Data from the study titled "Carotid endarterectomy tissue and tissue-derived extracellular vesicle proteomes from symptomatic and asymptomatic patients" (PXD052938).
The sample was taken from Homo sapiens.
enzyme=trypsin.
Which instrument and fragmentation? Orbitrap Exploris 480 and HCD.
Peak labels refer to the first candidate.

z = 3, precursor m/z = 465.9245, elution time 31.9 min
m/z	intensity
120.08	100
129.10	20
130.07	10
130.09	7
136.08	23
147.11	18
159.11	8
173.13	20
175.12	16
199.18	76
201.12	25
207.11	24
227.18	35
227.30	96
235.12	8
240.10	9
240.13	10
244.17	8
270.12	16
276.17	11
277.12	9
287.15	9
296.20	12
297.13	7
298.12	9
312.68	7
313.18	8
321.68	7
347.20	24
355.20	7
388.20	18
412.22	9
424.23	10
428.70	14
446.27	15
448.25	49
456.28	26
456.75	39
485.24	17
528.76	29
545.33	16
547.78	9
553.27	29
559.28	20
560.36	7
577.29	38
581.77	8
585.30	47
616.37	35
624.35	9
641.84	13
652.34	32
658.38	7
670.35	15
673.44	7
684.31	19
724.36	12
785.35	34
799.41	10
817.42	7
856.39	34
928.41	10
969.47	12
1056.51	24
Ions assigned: {"y1 +R": 175.12, "y6": 856.39, "y6 2+": 428.70, "y7 +L": 969.47, "y7 2+": 485.24, "y8 +S": 1056.51, "y8 2+": 528.76, "y9 2+ +L": 585.30, "y10 2+ +L": 641.84, "b2 +LL": 227.18, "a2": 199.18}
Putative peptide: LLLSLHWDWGR 95%
Mods: none
Mass error: +4.1 ppm
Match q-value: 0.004
Protein match: Putative uncharacterized protein FLJ26174 (Q6ZPA2)
Taxon: Homo sapiens
Residues whose order the peaks leave open: H6-G10